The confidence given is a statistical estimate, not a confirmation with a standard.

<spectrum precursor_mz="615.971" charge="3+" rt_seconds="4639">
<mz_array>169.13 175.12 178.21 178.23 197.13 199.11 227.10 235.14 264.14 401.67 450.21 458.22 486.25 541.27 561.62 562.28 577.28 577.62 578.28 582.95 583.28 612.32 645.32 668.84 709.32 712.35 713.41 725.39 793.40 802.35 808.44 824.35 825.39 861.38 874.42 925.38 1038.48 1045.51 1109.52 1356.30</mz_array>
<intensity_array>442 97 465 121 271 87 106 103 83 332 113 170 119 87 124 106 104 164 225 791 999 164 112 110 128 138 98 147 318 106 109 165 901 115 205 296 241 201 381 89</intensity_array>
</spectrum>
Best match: VPPEWKALTDMQQM[Oxidation]R (0.75) / VPPEWKALTDM[Oxidation]QQMR (0.25)
The fragments leave the site open.
Peak labels (top candidate):
169.13 → a2
175.12 → y1
197.13 → b2
450.21 → y3
578.28 → y4
582.95 → y14+++
583.28 → y14+++ 13C
709.32 → y5
712.35 → y11++
793.40 → y13-CH4SO++
808.44 → b7
824.35 → y6
825.39 → y13++
925.38 → y7
1038.48 → y8
1045.51 → y9-CH4SO
1109.52 → y9

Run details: Source organism: Macaca mulatta. High Select depletion of abundant plasma proteins, detergent-cocktail extraction, precipitation and on-pellet trypsin digestion (SEPOD); nano-LC on 65 cm CSH C18 column, 180 min gradient, Orbitrap Fusion Lumos DDA, 240k MS1, HCD MS2 in Orbitrap. Experimental condition: material: depleted plasma; health: cortical injury of primary motor cortex; time: 14 days after injury (before second infusion). Proteolysis was carried out with trypsin. Measured on Orbitrap Fusion Lumos (HCD).